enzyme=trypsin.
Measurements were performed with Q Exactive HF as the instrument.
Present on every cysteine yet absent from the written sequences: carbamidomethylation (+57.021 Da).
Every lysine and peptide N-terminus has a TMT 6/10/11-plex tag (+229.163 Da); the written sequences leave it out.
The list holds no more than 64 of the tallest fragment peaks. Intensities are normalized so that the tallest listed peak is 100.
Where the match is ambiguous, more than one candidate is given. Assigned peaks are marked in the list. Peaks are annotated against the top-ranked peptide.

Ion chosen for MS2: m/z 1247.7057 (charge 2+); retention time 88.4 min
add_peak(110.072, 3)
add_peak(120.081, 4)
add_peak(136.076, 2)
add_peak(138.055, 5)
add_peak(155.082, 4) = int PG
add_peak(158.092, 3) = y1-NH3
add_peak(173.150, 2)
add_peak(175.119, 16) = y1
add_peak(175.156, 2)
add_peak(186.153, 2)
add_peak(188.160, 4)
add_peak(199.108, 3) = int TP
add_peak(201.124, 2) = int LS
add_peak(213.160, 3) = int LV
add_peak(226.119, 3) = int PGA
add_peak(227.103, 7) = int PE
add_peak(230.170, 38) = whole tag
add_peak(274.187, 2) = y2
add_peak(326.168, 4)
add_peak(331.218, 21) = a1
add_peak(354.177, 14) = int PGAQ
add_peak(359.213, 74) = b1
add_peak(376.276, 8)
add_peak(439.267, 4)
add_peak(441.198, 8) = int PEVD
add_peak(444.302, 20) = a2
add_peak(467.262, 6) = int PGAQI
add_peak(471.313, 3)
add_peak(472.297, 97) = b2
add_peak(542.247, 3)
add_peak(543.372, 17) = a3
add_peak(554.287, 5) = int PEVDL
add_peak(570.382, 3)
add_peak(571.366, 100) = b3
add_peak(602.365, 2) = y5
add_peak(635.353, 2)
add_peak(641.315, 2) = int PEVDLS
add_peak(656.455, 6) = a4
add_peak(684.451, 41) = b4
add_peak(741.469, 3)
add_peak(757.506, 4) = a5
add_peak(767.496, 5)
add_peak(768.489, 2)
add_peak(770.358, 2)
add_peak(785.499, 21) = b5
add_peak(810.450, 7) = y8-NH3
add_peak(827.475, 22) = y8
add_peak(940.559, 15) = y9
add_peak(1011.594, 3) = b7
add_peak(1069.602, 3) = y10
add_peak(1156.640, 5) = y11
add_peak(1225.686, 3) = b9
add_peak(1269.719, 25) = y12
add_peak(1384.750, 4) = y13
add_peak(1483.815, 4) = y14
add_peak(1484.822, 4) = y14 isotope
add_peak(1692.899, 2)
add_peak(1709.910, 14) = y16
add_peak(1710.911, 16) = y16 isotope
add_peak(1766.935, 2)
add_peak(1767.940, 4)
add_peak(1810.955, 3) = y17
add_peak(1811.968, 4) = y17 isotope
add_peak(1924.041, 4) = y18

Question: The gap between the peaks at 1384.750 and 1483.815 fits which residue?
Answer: The gap comes to 99.065. The residue that fits is valine (V), residue mass 99.068.

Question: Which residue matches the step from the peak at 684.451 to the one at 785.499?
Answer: Peak-to-peak difference 101.048; matches threonine (T), residue mass 101.048.

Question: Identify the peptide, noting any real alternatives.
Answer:
  ELVITPEVDLSEIPGAQISVR | very high, 99%

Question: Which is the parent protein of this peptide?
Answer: Titin (Ttn, A2ASS6), residues 29345 to 29365.